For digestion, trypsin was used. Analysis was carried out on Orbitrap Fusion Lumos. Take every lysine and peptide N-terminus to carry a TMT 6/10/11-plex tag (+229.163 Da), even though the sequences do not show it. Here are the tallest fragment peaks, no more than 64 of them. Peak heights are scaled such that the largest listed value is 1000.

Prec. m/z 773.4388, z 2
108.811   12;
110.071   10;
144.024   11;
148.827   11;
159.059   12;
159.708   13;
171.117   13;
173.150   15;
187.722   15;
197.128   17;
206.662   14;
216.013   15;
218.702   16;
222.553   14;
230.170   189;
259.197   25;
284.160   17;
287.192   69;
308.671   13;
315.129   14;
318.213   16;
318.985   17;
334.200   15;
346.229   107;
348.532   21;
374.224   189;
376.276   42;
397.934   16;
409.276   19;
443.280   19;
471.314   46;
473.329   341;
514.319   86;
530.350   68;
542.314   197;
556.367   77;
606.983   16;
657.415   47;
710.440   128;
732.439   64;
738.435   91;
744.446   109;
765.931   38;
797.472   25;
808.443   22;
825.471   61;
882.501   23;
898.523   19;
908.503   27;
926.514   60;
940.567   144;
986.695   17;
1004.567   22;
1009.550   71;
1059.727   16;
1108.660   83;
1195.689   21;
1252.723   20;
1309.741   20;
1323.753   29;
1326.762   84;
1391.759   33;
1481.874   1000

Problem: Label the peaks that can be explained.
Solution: 230.170: whole tag | 259.197: a1 | 284.160: PVS internal | 287.192: b1 | 346.229: a2 | 374.224: b2 | 376.276: y1 | 443.280: a3 | 473.329: y2 | 514.319: a4 | 542.314: b4 | 556.367: y3-CH4SO | 657.415: y4-CH4SO | 710.440: a6 | 738.435: b6 | 744.446: y5-CH4SO | 797.472: a7 | 808.443: y5 | 825.471: b7 | 898.523: a8 | 908.503: b8-H2O | 926.514: b8 | 940.567: y7-CH4SO | 1004.567: y7 | 1009.550: b9-CH4SO | 1108.660: y9-CH4SO | 1195.689: y10-CH4SO

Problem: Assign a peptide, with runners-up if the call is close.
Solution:
1. GSPAPVSTM(+15.99)PK, 98%

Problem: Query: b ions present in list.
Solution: b1, b2, b4, b6, b7 and b8.

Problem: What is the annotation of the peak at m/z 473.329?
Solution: That peak, m/z 473.329, is y2: the last 2 residues (PK), charge 1+.

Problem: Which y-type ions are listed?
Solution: y1, y2, y5 and y7.

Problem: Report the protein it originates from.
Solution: Ataxin 2 (ATXN2, A0A8C0P9I1), residues 616 to 626.